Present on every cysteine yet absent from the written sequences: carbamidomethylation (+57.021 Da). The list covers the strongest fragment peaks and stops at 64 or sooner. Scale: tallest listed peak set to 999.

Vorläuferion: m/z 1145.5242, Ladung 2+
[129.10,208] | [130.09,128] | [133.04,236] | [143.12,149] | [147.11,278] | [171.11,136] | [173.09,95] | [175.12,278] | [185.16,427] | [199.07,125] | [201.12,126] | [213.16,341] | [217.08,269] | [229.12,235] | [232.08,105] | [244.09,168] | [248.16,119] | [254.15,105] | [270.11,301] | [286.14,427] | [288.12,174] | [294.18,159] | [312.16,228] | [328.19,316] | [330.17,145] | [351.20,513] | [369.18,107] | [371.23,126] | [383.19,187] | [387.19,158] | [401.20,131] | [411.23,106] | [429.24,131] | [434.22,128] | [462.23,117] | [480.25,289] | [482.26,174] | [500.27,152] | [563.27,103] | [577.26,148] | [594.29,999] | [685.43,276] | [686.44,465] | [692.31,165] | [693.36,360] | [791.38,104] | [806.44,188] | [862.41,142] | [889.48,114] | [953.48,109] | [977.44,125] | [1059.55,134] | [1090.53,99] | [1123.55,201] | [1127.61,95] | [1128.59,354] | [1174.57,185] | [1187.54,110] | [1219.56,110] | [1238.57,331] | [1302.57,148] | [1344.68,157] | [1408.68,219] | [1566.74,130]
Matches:
1) VLDTACGTGIDSM(+15.99)M(+15.99)LVNEGFK (firm)
Mods: oxidation on M13 and oxidation on M14
Precursor error: +0.5 ppm
Intensity explained: 60%
Backbone bonds with an ion: 13 of 20
Stretches of unproven order: V1-L2, T4-A5, C6-I10, S12-M13
Fragment ions:
* 129.10 = y1-H2O
* 130.09 = y1-NH3
* 133.04 = Imm-C(cam)
* 147.11 = y1
* 185.16 = a2
* 213.16 = b2
* 270.11 = int(DTA-H2O)
* 286.14 = int(GID)
* 288.12 = int(DTA)
* 294.18 = y2
* 312.16 = int(LDT-H2O)
* 328.19 = b3
* 330.17 = int(LDT)
* 351.20 = y3
* 387.19 = int(TGID)
* 401.20 = int(LDTA)
* 462.23 = y4-H2O
* 480.25 = y4
* 482.26 = b5-H2O
* 500.27 = b5
* 577.26 = y5-NH3
* 594.29 = y5
* 693.36 = y6
* 806.44 = y7
* 889.48 = y8-CH4SO
* 953.48 = y8
* 1123.55 = y10-CH4SO
* 1187.54 = y10
* 1238.57 = y11-CH4SO
* 1302.57 = y11
* 1408.68 = y13-CH4SO
* 1566.74 = y15-CH4SO

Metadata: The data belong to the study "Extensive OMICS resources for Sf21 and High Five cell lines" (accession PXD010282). The study covers Spodoptera frugiperda and Trichoplusia ni. Sample conditions: strain: Sf21; material: cells; extract: tryptic peptides, high pH reversed-phase prefractionated; method: MaxQuant Andromeda peak list, HCD FTMS. The digest was prepared with trypsin. Processing: isotope clusters collapsed and converted to charge 1; other peaks left as measured.